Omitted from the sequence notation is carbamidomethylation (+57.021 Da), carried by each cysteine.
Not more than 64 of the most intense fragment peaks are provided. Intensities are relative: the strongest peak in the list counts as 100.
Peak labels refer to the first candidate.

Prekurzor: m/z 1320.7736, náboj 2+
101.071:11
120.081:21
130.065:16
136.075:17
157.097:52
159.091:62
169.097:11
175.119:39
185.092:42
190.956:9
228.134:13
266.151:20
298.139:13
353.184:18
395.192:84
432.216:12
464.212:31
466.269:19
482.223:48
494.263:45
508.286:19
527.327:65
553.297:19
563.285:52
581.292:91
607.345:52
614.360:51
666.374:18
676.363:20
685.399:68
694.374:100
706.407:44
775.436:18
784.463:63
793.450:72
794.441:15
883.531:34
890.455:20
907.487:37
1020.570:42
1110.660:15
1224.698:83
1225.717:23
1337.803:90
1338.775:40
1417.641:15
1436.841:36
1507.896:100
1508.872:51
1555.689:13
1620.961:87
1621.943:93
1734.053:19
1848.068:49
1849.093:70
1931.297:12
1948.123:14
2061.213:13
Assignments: 694.374 (b7), 1507.896 (y15), 581.292 (b6), 1337.803 (y13), 1620.961 (y16), 395.192 (int. PPAE), 1224.698 (y12), 793.450 (b8), 685.399 (y7), 527.327 (y5), 784.463 (y8), 157.097 (a2), 563.285 (b6-H2O), 607.345 (int. PPAEVL), 614.360 (y6), 482.223 (b5), 494.263 (int. PPAEV), 185.092 (b2), 1020.570 (b10), 175.119 (y1), 907.487 (b9), 1436.841 (y14), 883.531 (y9), 464.212 (b5-H2O), 266.151 (int. PPA), 890.455 (b9-NH3), 676.363 (b7-H2O), 553.297 (a6), 1734.053 (y17), 775.436 (b8-H2O), 353.184 (b4), 1110.660 (y11), 298.139 (int. PAE), 228.134 (int. NI), 169.097 (int. PA)
ID: SPPAEVLVNIIAVLNNLVVASPIAAR (confidence 99%)
Molecular formula: C120H206N32O34 | Calculated monoisotopic mass: 2639.5374 Da | Precursor mass error: -1.8 ppm | Explained intensity: 72% | Organism: Homo sapiens | Observed mass: 2639.533 Da

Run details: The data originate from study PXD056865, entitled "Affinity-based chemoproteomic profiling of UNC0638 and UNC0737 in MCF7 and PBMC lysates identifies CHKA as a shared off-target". Derived from Homo sapiens. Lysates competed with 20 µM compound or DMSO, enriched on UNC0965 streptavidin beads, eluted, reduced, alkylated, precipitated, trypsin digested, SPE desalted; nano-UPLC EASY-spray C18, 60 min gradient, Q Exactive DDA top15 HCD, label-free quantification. Sample conditions: strain: MCF7; material: whole cell lysate; extract: affinity pull-down on immobilised UNC0965 (biotinylated UNC0638). The protein sample was treated with trypsin for digestion. Mass spectrometer used: Q Exactive. Fragment m/z values are singly charged equivalents where a charge could be assigned, and as recorded otherwise.